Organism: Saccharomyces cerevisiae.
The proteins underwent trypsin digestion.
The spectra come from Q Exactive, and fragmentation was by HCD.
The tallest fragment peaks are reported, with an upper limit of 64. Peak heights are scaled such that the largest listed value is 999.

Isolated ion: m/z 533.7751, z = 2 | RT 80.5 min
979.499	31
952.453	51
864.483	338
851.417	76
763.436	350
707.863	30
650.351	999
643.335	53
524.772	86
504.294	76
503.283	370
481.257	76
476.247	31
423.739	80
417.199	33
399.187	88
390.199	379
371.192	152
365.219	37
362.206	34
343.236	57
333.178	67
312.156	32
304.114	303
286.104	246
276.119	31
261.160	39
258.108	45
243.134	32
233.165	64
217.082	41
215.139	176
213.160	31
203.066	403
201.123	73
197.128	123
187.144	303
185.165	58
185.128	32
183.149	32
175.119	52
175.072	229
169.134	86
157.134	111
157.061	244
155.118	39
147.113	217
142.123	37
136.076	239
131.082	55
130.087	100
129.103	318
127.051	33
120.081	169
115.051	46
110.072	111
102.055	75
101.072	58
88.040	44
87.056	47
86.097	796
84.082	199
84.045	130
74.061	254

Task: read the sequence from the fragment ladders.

In neutral form, the 2+ precursor at m/z 533.7751 has a mass of 1065.536 Da.

Beginning at water plus a proton (19.018), read the y ions from the C-terminus:
y1 147.113: +128.095 = K
y(n) 333.178: +186.065 = a gap consistent with W, or A + D, or E + G
y(n) 390.199: +57.021 = G
y(n) 503.283: +113.084 = L/I
y(n) 650.351: +147.068 = F
y(n) 763.436: +113.085 = L/I
y(n) 864.483: +101.047 = T
Step from the last y ion to MH+: 202.06 = a gap consistent with A + M, or D + S

Stepping through the b ions from the N-terminus, beginning from a proton (1.007):
b2 203.066: +202.059 = a gap consistent with A + M, or D + S
b3 304.114: +101.048 = T
b4 417.199: +113.085 = L/I

These steps get as far as [202.059]TLFLG[186.065]K, leaving the gaps open. L = Leu or Ile.

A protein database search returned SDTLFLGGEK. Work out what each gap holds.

The gap of 202.059 is SD, calculated 202.059.
The gap of 186.065 is GE, calculated 186.064.
The peptide's calculated mass is 1065.534 Da.

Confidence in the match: high, 99%
Peak labels: T immonium at 74.061 | E-H2O immonium at 84.045 | K-NH3 immonium at 84.082 | L/I immonium at 86.097 | internal GG-CO at 87.056 | D immonium at 88.040 | E immonium at 102.055 | internal GG at 115.051 | F immonium at 120.081 | y1-H2O at 129.103 | y1-NH3 at 130.087 | y1 at 147.113 | a2 at 175.072 | internal TL-CO at 187.144 | internal TL-H2O at 197.128 | b2 at 203.066 | internal TL at 215.139 | internal DT at 217.082 | internal LF-CO at 233.165 | internal LF at 261.160 | a3 at 276.119 | b3-H2O at 286.104 | b3 at 304.114 | y3 at 333.178 | internal TLF at 362.206 | y4 at 390.199 | b4-H2O at 399.187 | b4 at 417.199 | y8-H2O++ at 423.739 | y9-H2O++ at 481.257 | y5 at 503.283 | precursor-H2O++ at 524.772 | y6 at 650.351 | y7 at 763.436 | y8 at 864.483